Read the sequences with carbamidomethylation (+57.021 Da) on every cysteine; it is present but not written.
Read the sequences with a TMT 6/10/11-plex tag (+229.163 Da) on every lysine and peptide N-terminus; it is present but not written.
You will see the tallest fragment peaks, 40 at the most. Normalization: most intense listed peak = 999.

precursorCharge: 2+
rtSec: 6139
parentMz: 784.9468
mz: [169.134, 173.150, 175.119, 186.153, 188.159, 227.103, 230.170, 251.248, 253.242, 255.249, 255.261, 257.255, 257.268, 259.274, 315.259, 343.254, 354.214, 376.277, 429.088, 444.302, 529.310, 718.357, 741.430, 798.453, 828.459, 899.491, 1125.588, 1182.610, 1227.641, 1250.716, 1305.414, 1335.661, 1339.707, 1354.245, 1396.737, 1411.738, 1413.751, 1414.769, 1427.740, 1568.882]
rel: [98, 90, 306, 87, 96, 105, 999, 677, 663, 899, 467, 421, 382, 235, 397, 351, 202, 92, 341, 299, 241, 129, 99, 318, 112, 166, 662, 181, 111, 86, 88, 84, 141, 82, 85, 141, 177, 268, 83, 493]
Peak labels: [(175.119, "y1 +R"), (529.310, "y5"), (828.459, "y8 +GIE"), (899.491, "y9 +A"), (1125.588, "y11 +PE"), (343.254, "b1 +L"), (444.302, "b2 +T"), (741.430, "b5 +PEA"), (798.453, "b6 +G"), (354.214, "y3-NH3"), (315.259, "a1"), (1568.882, "parent"), (230.170, "whole tag")]
Peptide call: LTPEAGIEASPVR, 99%
Modified residues: only the fixed ones | Share of listed intensity explained: 42% | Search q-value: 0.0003 | Precursor neutral mass: 1567.879 Da

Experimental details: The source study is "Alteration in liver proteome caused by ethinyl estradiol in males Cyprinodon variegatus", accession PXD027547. The origin of the sample is Cyprinodon variegatus. Sample conditions: run type: fraction series; material: liver; sex: male; TMT mix: 5 ethinyl estradiol 100 ng/L pools and 5 solvent control (DMSO) pools; time: 7 days exposure. Protein digestion was performed with trypsin. For these measurements the instrument was LTQ Orbitrap Elite.